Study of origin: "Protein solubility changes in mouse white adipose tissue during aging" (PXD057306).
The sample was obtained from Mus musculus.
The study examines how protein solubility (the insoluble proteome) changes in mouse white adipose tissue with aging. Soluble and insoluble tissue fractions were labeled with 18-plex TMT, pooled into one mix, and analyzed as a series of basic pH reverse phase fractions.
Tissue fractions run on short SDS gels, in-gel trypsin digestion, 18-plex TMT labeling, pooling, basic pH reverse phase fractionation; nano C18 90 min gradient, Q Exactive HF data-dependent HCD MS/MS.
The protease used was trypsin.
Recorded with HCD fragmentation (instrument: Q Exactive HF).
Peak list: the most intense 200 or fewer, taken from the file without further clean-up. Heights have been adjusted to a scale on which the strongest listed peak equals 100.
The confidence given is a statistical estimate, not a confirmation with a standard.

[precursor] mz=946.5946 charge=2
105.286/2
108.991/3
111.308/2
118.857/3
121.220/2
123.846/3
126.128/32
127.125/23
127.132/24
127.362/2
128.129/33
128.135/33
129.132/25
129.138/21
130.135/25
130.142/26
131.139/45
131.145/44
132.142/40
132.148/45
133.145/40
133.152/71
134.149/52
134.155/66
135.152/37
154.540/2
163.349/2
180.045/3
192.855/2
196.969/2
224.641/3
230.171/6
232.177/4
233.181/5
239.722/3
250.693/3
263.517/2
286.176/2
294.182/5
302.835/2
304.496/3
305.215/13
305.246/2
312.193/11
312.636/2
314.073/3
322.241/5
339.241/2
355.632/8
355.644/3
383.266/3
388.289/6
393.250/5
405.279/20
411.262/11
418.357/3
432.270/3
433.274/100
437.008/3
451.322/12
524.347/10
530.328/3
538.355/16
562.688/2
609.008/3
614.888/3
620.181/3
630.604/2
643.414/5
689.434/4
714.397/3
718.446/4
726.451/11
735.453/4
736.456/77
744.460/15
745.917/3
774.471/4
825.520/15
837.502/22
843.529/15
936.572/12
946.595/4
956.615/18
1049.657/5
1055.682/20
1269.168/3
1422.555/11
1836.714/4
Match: (tmtpro)-QPLTVIVTPTSK(tmtpro) (prob. 99%)
Theoretical neutral mass: 1891.1639 Da | Error: +5.7 ppm | Matched intensity: 88% | Measured neutral mass: 1891.175 Da | Residues the ladder does not order: P9-T10
Fragment assignments: 451.322 -> y1 +K(tmtpro); 538.355 -> y2 +S; 736.456 -> y4 +PT; 837.502 -> y5 +T; 936.572 -> y6 +V; 1049.657 -> y7 +I; 433.274 -> b1 +(tmtpro)-Q; 530.328 -> b2 +P; 643.414 -> b3 +L; 744.460 -> b4 +T; 843.529 -> b5 +V; 956.615 -> b6 +I; 1055.682 -> b7 +V; 718.446 -> y4-18; 726.451 -> b4-18; 825.520 -> b5-18; 405.279 -> a1; 946.595 -> p^2; 294.182 -> int. PLT-18; 312.193 -> int. PLT; 411.262 -> int. PLTV; 524.347 -> int. PLTVI; 305.215 -> tag ion; 126.128 -> reporter ion; 127.125 -> reporter ion; 127.132 -> reporter ion; 128.129 -> reporter ion; 128.135 -> reporter ion; 129.132 -> reporter ion; 129.138 -> reporter ion; 130.135 -> reporter ion; 130.142 -> reporter ion; 131.139 -> reporter ion; 131.145 -> reporter ion; 132.142 -> reporter ion; 132.148 -> reporter ion; 133.145 -> reporter ion; 133.152 -> reporter ion; 134.149 -> reporter ion; 134.155 -> reporter ion; 135.152 -> reporter ion